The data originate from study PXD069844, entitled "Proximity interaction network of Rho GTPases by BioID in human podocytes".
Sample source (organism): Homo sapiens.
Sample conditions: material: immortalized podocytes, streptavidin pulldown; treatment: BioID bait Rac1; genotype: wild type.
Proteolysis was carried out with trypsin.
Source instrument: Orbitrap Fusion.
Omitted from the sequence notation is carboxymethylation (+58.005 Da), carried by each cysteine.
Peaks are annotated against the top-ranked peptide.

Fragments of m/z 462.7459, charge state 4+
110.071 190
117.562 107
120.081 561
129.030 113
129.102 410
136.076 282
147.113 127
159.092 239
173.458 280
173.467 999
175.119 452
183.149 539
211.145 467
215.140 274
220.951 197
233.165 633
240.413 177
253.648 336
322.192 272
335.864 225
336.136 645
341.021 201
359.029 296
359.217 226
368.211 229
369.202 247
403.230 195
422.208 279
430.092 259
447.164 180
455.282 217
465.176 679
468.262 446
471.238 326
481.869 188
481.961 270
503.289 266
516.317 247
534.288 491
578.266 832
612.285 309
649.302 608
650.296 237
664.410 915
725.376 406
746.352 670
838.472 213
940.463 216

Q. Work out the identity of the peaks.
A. 175.119 -> y(1) +R; 336.136 -> y(2) +C; 465.176 -> y(3) +E; 578.266 -> y(4) +L; 649.302 -> y(5) +A; 746.352 -> y(6) +P; 422.208 -> y(7)++ +P; 940.463 -> y(8) +P; 211.145 -> b(2) +PL; 534.288 -> b(4) +WH; 503.289 -> b(8)++; 335.864 -> b(8)+++; 368.211 -> b(9)+++ +P; 447.164 -> y(3)-H2O; 183.149 -> a(2); 110.071 -> immonium H; 120.081 -> immonium F; 159.092 -> immonium W

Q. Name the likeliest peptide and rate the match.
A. PLWHVFKPPPALECR (99%)

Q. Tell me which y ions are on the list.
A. y1, y2, y3, y4, y5, y6, y7 and y8.

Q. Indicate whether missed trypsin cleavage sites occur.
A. No site was missed.